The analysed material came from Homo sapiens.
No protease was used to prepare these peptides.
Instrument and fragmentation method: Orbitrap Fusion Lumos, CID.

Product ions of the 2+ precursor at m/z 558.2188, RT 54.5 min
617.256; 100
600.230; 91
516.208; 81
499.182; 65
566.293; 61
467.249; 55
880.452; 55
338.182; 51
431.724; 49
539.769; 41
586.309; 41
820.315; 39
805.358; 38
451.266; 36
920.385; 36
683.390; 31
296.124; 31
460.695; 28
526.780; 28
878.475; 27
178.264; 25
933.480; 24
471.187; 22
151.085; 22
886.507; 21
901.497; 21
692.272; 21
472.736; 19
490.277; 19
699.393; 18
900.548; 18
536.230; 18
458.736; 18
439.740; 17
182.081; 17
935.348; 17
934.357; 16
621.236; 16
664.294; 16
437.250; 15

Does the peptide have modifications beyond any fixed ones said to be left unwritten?
Modifications to report: none.

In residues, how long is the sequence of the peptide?
Residues: 9.

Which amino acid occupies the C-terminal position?
Tyrosine, Y.

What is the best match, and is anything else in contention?
GYDYTGYNY
Match probability: 0.99

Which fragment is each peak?
182.081: y1
296.124: y2
516.208: y4
617.256: y5
499.182: b4
600.230: b5
820.315: b7
934.357: b8
471.187: a4

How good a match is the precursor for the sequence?
Compared with the calculated m/z (558.2195), the error amounts to -1.2 ppm.

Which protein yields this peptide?
Heterogeneous nuclear ribonucleoprotein D-like (HNRNPDL, O14979), residues 376 to 384.

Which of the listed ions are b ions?
b4, b5, b7 and b8.